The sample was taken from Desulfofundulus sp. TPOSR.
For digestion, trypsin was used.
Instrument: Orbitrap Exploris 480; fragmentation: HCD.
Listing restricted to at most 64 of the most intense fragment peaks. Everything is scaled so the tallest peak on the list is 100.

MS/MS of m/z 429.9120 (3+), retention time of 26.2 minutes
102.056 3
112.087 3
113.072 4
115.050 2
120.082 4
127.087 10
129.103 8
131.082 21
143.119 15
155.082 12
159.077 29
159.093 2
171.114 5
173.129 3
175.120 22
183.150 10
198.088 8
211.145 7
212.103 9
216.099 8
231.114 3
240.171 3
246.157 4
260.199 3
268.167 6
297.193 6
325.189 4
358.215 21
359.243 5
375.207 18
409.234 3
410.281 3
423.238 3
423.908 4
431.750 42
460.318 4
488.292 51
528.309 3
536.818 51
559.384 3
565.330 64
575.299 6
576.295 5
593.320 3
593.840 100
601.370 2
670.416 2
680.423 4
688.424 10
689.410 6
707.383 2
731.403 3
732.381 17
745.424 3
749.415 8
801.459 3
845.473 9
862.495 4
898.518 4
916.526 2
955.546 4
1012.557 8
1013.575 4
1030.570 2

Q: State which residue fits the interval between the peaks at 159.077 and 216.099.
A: The spacing comes out at 57.022. That corresponds to glycine (G), residue mass 57.021.

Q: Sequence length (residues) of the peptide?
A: Length: 12 residues.

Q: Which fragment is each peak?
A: y_1 = 175.120 | y_4 = 593.320 | y_6 = 749.415 | y_6 2+ = 375.207 | y_7 = 862.495 | y_7 2+ = 431.750 | y_8 2+ = 488.292 | y_9 2+ = 536.818 | y_9 3+ = 358.215 | y_10 2+ = 565.330 | y_11 2+ = 593.840 | b_2 = 159.077 | b_3 = 216.099 | y_4-NH3 = 576.295 | y_6-H2O = 731.403 | y_6-NH3 = 732.381 | y_7-NH3 = 845.473 | y_7-NH3 2+ = 423.238 | y_9-NH3 2+ = 528.309 | b_3-H2O = 198.088 | a_2 = 131.082 | precursor-H2O 3+ = 423.908 | internal GG = 115.050 | internal GP-CO = 127.087 | internal IG-CO = 143.119 | internal GP = 155.082 | internal IG = 171.114 | internal PL-CO = 183.150 | internal PL = 211.145 | internal GGP = 212.103 | internal GPL = 268.167 | internal GGPL = 325.189 | imm(R-NH3) = 112.087 | imm(F) = 120.082

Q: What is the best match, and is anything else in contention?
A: TGGPLIGVFRDR
ID confidence: near certain